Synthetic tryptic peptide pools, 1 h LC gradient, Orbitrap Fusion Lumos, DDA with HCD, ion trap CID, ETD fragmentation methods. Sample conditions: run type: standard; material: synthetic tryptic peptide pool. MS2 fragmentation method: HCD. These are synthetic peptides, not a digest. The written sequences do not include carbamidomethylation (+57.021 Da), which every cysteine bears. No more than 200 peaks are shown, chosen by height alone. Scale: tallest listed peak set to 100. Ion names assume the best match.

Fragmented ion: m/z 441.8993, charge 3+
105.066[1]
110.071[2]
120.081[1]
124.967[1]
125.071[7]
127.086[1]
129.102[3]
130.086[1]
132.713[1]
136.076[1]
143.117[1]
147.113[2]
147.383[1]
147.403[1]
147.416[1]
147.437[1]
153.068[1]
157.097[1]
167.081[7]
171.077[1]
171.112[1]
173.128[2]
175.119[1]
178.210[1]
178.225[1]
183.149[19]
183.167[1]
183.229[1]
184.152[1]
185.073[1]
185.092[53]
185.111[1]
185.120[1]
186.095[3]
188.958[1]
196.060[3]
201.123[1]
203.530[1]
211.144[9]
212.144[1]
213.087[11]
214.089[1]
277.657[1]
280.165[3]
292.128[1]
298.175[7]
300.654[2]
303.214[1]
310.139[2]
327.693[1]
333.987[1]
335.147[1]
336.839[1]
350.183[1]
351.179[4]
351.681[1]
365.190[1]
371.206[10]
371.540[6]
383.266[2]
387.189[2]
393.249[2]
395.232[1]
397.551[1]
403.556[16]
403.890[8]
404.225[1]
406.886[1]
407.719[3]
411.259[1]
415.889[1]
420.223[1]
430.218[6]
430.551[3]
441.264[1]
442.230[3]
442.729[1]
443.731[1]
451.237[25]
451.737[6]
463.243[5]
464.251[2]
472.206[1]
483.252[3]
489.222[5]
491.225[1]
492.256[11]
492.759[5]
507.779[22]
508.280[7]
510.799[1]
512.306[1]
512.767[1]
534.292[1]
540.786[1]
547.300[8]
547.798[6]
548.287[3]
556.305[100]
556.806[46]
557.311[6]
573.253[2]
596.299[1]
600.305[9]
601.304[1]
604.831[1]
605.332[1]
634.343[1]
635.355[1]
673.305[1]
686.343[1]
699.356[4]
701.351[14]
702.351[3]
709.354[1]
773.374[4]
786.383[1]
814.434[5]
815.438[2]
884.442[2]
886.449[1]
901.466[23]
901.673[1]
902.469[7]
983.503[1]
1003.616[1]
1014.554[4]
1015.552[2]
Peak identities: 147.113 = y1 +K | 303.214 = y2 +R | 463.243 = y3 +C | 600.305 = y4 +H | 300.654 = y4^2 | 701.351 = y5 +T | 351.179 = y5^2 | 814.434 = y6 +I | 407.719 = y6^2 | 901.466 = y7 +S | 451.237 = y7^2 | 1014.554 = y8 +L | 507.779 = y8^2 | 556.305 = y9^2 +P | 371.206 = y9^3 | 604.831 = y10^2 +P | 403.556 = y10^3 | 213.087 = b2 +DP | 310.139 = b3 +P | 129.102 = y1-18 | 130.086 = y1-17 | 884.442 = y7-17 | 547.300 = y9-18^2 | 292.128 = b3-18 | 605.332 = b6-18 | 185.092 = a2 | 173.128 = internal LS-28 | 183.149 = internal PL-28 | 201.123 = internal LS | 211.144 = internal PL | 280.165 = internal PLS-18 | 298.175 = internal PLS | 395.232 = internal PPLS | 411.259 = internal PLSI | 512.306 = internal PLSIT | 110.071 = imm. H | 184.152 = internal PL-28 iso1 | 186.095 = a2 iso1 | 212.144 = internal PL iso1 | 214.089 = b2 iso1 | 351.681 = y5^2 iso1 | 371.540 = y9^3 iso1 | 403.890 = y10^3 iso1 | 404.225 = y10^3 iso2 | 451.737 = y7^2 iso1 | 464.251 = y3 iso1 | 508.280 = y8^2 iso1 | 547.798 = y9-18^2 iso1 | 556.806 = y9^2 iso1 | 557.311 = y9^2 iso2 | 601.304 = y4 iso1 | 702.351 = y5 iso1 | 815.438 = y6 iso1 | 902.469 = y7 iso1 | 1015.552 = y8 iso1
Call: DPPLSITHCRK 99%
Molecular formula: C56H94N18O17S | Monoisotopic mass: 1322.6765 Da | Precursor error: -0.3 ppm | Explained intensity: 81% | Bonds covered: 10 of 10 | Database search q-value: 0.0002 | Stretches of unproven order: none